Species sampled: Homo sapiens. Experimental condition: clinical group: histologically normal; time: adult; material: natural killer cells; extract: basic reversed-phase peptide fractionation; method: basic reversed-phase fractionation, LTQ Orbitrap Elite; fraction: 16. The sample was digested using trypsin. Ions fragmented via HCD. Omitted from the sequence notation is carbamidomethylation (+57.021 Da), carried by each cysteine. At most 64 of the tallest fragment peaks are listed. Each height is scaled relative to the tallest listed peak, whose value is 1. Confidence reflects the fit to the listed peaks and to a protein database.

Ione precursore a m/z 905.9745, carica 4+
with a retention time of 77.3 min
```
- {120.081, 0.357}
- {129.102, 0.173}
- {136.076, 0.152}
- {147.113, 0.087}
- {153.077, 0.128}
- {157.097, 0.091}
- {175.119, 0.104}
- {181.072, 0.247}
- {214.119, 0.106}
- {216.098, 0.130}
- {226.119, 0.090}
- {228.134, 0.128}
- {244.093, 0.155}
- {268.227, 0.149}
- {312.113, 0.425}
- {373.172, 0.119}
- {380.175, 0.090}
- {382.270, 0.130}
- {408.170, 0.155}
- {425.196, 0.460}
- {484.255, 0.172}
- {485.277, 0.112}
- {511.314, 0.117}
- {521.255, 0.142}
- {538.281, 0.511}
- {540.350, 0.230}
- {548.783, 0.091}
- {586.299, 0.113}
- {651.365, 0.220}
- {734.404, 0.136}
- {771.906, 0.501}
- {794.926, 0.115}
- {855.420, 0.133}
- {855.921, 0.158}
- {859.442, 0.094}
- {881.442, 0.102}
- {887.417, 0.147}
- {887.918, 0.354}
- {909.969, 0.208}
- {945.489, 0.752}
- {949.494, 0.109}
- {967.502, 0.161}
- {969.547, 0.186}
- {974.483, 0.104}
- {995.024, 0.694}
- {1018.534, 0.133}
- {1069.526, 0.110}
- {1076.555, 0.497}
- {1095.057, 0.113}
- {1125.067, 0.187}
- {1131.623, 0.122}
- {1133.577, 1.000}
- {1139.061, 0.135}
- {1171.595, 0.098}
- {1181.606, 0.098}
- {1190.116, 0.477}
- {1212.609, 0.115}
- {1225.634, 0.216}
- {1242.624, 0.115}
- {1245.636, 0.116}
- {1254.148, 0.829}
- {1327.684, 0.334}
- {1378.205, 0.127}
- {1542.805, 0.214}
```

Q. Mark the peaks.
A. 147.113 y1; 794.926 y14^2+; 859.442 y15^2+; 909.969 y16^2+; 945.489 y17^2+; 995.024 y18^2+; 1076.555 y19^2+; 1133.577 y20^2+; 1190.116 y21^2+; 1225.634 y22^2+; 1254.148 y23^2+; 1327.684 y24^2+; 1378.205 y25^2+; 181.072 b1; 312.113 b2; 425.196 b3; 538.281 b4; 651.365 b5; 967.502 b8; 484.255 b8^2+; 1171.595 b10; 586.299 b10^2+; 1242.624 b11; 129.102 y1-18; 1125.067 y20-17^2+; 1181.606 y21-17^2+; 1245.636 y23-17^2+; 734.404 b6-18; 949.494 b8-18; 548.783 b9-18^2+; 153.077 a1; 216.098 internal TN; 228.134 internal IN; 120.081 imm. F; 136.076 imm. Y

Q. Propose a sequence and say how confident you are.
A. (+43.01)-HMLLLTNTFGAINYVATEVFREELGARPDATK
Confidence in the match: 99%

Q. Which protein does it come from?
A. Integrin alpha-L (ITGAL, P20701), residues 226 to 257.

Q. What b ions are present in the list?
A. b1, b2, b3, b4, b5, b8, b10 and b11.